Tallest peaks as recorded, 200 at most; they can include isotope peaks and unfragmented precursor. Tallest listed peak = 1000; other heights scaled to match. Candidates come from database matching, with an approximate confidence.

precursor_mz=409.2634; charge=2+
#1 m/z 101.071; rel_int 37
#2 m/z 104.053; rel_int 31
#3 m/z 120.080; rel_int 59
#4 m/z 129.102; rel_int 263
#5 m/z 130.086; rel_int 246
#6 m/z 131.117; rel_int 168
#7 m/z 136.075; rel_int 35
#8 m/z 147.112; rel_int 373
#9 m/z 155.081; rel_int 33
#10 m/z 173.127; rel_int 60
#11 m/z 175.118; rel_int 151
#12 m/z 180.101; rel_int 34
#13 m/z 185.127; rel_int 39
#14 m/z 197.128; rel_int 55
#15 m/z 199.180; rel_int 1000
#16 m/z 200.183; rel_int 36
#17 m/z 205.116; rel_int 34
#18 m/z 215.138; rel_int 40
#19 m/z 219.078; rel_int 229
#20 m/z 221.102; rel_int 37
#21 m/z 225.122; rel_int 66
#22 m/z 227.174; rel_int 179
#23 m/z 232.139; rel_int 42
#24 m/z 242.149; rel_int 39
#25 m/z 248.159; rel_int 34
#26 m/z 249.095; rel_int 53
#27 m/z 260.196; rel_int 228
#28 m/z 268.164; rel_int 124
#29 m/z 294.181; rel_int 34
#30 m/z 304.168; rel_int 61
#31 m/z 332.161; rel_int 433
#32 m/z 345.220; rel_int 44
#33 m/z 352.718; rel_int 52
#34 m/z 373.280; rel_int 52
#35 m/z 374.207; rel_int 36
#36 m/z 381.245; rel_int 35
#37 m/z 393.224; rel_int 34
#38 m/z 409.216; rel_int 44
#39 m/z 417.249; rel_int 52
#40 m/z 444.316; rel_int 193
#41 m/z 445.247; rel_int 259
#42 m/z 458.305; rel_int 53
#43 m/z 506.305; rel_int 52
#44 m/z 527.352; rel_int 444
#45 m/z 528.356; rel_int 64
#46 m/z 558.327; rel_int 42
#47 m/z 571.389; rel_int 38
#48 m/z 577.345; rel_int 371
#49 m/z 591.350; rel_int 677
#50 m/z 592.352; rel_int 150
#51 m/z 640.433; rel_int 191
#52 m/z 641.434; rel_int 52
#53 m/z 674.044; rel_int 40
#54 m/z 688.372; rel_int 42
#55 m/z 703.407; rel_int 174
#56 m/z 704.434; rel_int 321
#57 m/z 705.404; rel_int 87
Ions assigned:
* 199.18 = a2
* 591.35 = y5
* 527.35 = y5-CH4SO
* 332.16 = int IM(ox)A
* 147.11 = y1
* 704.43 = y6
* 129.10 = y1-H2O
* 445.25 = b4
* 130.09 = y1-NH3
* 219.08 = int M(ox)A
* 260.20 = y2
* 444.32 = y4
* 640.43 = y6-CH4SO
* 227.17 = b2
* 592.35 = y5 13C
* 528.36 = y5-CH4SO 13C
* 641.43 = y6-CH4SO 13C
* 352.72 = y6^2
* 373.28 = y3
* 417.25 = a4
* 558.33 = b5
* 185.13 = int AI
* 374.21 = b3
* 200.18 = a2 13C
* 381.25 = b4-CH4SO
* 104.05 = immonium M
Best match: LIM(ox)AIIK - 0.99
Molecular formula: C38H72N8O9S | Error: -2.5 ppm | Explained intensity: 72% | Bonds covered: 6 of 6 | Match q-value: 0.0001 | From protein: Phosphate-specific transport system accessory protein PhoU (VC_0727, Q9KU03) | Position in protein: 85-91 | Protein's organism: Vibrio cholerae | Precursor neutral mass: 816.512 Da

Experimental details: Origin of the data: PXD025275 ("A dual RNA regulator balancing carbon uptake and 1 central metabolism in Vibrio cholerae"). Sample source (organism): Vibrio cholerae O1 biovar El Tor str. N16961. Recorded for this sample: material: cell lysate immunoprecipitate; genotype: wild type with SPA-tagged vcdP over-expression plasmid; treatment: anti-FLAG pull-down; medium: LB; time: mid-log phase. The protein sample was treated with trypsin for digestion. The peptide ions were fragmented by HCD; the mass spectrometer was Q Exactive Plus.